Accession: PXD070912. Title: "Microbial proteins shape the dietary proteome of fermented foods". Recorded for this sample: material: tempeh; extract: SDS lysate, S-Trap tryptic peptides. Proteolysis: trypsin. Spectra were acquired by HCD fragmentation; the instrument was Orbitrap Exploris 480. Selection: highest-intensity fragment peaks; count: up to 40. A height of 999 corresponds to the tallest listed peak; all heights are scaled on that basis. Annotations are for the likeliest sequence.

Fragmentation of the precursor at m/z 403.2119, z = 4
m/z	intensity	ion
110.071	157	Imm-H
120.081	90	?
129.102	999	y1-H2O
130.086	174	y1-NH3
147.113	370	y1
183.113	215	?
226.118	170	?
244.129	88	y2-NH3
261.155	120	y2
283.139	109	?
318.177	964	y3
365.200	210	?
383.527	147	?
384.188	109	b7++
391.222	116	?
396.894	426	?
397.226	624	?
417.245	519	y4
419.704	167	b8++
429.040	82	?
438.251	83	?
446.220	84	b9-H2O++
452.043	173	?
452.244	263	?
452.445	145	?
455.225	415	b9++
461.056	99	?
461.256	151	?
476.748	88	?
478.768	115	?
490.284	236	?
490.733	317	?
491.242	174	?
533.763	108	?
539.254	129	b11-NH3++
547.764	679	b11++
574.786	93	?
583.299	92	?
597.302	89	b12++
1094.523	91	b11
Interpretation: ADKVTDHAAANVVGNK [very high]
Formula: C67H112N22O24
Intensity explained: 54%